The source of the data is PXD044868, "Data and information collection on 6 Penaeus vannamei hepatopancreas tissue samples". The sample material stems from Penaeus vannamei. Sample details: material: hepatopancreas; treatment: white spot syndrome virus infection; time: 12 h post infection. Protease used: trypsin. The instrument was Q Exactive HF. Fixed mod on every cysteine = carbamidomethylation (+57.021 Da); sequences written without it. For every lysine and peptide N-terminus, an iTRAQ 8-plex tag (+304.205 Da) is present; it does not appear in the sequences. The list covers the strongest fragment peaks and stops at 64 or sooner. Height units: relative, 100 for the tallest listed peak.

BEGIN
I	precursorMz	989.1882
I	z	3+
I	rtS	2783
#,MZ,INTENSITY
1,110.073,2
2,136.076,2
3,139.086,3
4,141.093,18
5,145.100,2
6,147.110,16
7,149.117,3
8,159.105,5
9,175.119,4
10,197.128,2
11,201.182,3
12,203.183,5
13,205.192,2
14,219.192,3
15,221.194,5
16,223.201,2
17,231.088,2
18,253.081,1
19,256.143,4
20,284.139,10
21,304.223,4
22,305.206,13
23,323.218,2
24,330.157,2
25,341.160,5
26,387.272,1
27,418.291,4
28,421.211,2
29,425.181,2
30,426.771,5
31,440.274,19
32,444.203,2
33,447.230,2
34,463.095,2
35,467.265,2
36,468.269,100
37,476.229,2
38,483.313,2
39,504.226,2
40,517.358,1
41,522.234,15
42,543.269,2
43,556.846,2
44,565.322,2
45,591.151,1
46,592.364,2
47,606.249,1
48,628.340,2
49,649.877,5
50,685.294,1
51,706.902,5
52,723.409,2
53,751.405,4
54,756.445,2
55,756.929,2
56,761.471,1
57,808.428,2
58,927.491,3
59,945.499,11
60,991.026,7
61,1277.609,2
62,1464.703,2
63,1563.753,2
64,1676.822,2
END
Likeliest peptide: KDLFAN[+0.9840]NVLSGGTTM[+15.9949]YPGIADR
Conf.: fair
Fragment assignments: {"175.12": "y1", "628.34": "y6", "426.77": "b2 2+", "483.31": "b3 2+", "556.85": "b4 2+", "592.36": "b5 2+", "649.88": "b6 2+", "706.90": "b7 2+", "756.45": "b8 2+", "1277.61": "y13-CH4SO", "136.08": "Y immonium"}